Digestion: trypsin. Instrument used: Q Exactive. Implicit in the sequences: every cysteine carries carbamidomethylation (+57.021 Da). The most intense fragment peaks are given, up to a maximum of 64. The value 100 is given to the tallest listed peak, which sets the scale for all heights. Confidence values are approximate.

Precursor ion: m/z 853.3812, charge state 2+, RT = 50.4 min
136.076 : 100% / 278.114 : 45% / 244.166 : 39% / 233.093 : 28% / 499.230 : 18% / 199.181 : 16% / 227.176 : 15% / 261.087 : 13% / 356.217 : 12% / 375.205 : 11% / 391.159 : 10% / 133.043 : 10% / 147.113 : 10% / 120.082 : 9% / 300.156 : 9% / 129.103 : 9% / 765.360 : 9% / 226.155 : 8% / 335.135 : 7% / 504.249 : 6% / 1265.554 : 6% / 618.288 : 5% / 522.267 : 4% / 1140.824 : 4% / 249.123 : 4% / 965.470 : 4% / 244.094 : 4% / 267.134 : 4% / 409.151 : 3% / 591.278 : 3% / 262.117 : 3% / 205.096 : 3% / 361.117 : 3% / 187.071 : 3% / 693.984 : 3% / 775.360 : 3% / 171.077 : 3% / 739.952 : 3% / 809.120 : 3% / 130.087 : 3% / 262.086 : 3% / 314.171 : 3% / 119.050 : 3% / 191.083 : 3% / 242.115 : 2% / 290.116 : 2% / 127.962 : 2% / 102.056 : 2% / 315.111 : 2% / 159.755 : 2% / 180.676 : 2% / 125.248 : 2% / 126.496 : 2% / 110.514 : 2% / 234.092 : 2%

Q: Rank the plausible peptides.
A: YNYGNESIFNEMPK - 0.99

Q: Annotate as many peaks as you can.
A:
102.056	E immonium
120.082	F immonium
129.103	y1-H2O
130.087	y1-NH3
136.076	Y immonium
147.113	y1
226.155	y2-H2O
244.094	int(NE)
244.166	y2
261.087	b2-NH3
262.117	int(FN)
278.114	b2
335.135	int(NYG)
375.205	y3
391.159	int(FNE)
504.249	y4
618.288	y5
765.360	y6
965.470	y8

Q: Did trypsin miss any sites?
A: No site was missed.

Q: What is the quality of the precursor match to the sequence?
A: The computed m/z is 853.3800; the error is therefore +1.5 ppm.

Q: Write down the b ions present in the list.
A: b2.

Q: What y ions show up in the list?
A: y1, y2, y3, y4, y5, y6 and y8.